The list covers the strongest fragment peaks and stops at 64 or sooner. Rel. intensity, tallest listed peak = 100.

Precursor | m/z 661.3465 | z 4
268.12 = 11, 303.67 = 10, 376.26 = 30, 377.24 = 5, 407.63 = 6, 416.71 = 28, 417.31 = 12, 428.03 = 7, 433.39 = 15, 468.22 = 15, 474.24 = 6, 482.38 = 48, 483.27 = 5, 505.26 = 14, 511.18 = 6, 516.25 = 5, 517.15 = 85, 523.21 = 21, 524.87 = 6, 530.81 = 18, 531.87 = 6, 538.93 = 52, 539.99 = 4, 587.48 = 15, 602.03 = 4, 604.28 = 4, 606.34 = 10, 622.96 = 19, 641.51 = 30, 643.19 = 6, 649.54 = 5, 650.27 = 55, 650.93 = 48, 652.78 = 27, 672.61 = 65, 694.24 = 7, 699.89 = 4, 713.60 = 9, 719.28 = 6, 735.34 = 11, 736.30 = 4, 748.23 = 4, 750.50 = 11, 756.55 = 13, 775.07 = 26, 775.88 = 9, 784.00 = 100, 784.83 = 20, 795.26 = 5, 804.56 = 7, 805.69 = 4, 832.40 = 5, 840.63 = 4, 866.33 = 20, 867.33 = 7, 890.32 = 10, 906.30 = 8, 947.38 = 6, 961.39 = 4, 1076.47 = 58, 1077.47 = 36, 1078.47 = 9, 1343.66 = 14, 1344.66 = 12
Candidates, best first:
- [TMT6plex]-ESGTDFPIPAVPPGTDPETEK[TMT6plex] 99%
Molecular formula: C112[13C]8H186N24[15N]2O40
Explained intensity: 63%
From protein: Septin-4 (SEPTIN4, O43236)
Location: 431-451
Species: Homo sapiens
Order taken from the database: E1-T4, P12-G14
Annotation:
376.26  y1
505.26  y2
606.34  y3
303.67  y3²⁺
735.34  y4
832.40  y5
416.71  y5²⁺
947.38  y6
474.24  y6²⁺
524.87  y7²⁺
650.27  y10²⁺
699.89  y11²⁺
784.00  y13²⁺
840.63  y14²⁺
604.28  b4
719.28  b5
866.33  b6
482.38  b7²⁺
1076.47  b8
538.93  b8²⁺
587.48  b9²⁺
622.96  b10²⁺
1343.66  b11
672.61  b11²⁺
641.51  y10-H2O²⁺
775.07  y13-H2O²⁺
377.24  y1 iso1
736.30  y4 iso1
867.33  b6 iso1
1077.47  b8 iso1
1344.66  b11 iso1

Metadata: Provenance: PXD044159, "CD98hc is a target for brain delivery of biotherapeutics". Species sampled: Homo sapiens. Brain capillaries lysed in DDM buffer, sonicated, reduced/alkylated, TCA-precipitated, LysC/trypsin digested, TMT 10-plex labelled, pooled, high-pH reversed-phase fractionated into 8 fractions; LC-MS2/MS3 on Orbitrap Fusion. Peptides were generated by digestion with trypsin. Recorded with CID fragmentation (instrument: Orbitrap Fusion). Fragments were measured at unit resolution, so match them within 0.5 m/z.